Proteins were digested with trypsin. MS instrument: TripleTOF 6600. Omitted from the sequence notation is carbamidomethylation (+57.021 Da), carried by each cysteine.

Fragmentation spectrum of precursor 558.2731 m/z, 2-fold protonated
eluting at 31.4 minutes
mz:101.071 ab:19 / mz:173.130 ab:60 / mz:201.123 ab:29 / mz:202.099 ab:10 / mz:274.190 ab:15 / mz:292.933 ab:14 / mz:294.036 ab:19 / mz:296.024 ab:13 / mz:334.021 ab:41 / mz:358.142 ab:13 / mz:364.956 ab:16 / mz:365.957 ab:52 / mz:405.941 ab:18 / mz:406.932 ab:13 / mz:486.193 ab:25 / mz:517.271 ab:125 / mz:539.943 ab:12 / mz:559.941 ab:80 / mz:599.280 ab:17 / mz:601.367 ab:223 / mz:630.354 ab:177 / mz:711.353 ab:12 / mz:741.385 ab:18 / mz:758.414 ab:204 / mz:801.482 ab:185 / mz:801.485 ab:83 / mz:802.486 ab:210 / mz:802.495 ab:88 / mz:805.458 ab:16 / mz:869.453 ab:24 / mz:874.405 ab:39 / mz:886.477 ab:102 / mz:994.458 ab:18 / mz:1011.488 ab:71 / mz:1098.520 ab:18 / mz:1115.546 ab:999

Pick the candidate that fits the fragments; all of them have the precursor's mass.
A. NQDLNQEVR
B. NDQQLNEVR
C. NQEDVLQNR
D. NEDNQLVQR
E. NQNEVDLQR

B (NDQQLNEVR). Match counts for b and y ions: 3 for A, 8 for B, 0 for C, 0 for D and 2 for E.

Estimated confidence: very high
Annotation: 1115.546 = precursor; 758.414 = y6; 630.354 = y5; 517.271 = y4; 886.477 = y7; 486.193 = b4; 869.453 = y7-NH3; 101.071 = imm(Q); 741.385 = y6-NH3; 599.280 = b5; 274.190 = y2; 358.142 = b3